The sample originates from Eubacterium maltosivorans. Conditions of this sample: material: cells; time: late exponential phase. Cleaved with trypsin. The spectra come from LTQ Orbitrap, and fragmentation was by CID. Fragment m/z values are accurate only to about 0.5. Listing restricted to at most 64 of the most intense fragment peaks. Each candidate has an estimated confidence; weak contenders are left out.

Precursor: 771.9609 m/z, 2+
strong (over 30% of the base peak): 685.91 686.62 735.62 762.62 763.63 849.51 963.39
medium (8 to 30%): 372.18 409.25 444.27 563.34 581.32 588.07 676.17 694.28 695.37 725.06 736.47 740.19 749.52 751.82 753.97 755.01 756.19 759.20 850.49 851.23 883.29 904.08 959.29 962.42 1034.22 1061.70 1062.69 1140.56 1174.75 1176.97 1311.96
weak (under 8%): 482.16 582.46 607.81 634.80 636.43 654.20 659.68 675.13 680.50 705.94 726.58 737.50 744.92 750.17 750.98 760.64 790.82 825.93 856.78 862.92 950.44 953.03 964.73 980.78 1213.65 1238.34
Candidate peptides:
1. ATPVIVINPGHLVGR, very strong, 99%
Modifications: none
Elemental formula: C70H119N21O18
Monoisotopic mass: 1541.9042 Da
Organism: Eubacterium maltosivorans
Precursor neutral mass: 1541.907 Da
Residues the ladder does not order: A1-T2, P3-V4, V6-I7, P9-H11, L12-V13, G14-R15
Interpreted peaks: y4 (444.27) | y7 (735.62) | y8 (849.51) | y10 (1061.70) | y11 (1174.75) | y11++ (588.07) | y13++ (685.91) | b7 (694.28) | b13 (1311.96) | b6-H2O or y5-H2O (563.34) | y5 or b6 (581.32) | y9 or b10 (962.42) | parent-H2O++ (762.62) | y7 M+1 (736.47) | y8 M+1 (850.49)